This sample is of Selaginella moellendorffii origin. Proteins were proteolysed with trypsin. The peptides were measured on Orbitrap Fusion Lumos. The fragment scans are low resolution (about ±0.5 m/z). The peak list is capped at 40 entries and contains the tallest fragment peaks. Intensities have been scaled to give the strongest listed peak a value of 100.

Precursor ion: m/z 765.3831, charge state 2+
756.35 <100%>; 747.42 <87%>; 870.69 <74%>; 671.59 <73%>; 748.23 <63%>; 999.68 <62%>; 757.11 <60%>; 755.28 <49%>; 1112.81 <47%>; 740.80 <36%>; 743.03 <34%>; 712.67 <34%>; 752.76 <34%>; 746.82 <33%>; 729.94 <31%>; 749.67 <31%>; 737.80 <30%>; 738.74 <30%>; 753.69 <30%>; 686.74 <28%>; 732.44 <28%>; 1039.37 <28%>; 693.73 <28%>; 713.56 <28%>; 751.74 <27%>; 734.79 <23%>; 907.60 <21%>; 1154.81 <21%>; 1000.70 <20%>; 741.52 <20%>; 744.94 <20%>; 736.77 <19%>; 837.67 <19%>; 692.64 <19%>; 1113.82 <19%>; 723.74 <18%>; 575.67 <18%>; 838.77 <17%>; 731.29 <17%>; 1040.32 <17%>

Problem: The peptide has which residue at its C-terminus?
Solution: Lysine (K).

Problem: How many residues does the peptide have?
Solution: 16 residues in total.

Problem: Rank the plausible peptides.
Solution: STTGALESAHAQATGK
Probability: 99%

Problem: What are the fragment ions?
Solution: parent-H2O^2+ at 756.35, b8 at 747.42, y9 at 870.69, y14^2+ at 671.59, y10 at 999.68, y11 at 1112.81, y7 at 712.67, b12 at 1154.81, y10 isotope at 1000.70, b15^2+ at 692.64, y11 isotope at 1113.82